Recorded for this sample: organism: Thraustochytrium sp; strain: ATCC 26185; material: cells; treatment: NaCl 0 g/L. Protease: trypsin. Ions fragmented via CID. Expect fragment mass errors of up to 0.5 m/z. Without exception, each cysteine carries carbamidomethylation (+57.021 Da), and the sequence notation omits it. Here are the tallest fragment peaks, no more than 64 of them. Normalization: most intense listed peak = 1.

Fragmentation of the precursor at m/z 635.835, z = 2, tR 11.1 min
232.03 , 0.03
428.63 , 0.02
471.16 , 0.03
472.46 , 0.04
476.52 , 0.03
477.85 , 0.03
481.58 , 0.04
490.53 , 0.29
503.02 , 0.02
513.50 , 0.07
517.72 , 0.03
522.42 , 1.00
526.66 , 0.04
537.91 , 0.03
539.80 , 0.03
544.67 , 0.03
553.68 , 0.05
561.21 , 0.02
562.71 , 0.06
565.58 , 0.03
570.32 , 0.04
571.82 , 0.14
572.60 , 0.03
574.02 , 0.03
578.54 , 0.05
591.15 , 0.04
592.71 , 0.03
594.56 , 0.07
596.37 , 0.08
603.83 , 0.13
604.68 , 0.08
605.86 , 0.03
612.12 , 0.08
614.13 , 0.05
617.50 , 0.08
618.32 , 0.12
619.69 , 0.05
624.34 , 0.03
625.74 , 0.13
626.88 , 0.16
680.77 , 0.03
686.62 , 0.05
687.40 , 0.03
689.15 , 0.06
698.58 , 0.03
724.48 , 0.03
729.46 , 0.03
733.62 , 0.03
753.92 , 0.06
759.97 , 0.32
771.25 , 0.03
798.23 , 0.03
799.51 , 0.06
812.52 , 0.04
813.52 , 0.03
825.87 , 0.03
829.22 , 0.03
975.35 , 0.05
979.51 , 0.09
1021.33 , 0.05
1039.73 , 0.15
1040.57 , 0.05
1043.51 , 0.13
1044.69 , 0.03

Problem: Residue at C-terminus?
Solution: Arginine, i.e. R.

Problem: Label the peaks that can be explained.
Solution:
522.42  y9++
626.88  precursor-H2O++
1039.73  b9
571.82  y10++
1043.51  y9
799.51  y7
1040.57  b9 isotope
472.46  b4
1044.69  y9 isotope

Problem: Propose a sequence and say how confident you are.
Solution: KVPM[Oxidation]ITTHDGR
Match confidence: 90%

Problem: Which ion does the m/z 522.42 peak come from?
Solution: m/z 522.42 is labelled y9++, which refers to the last 9 residues (PMITTHDGR), charge 2+.

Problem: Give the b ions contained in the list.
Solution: b4 and b9.

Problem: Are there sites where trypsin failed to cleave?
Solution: 1; cleavage was missed after K1.

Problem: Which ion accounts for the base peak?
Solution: The ion at m/z 522.42 is y9++, corresponding to the last 9 residues (PMITTHDGR), charge 2+.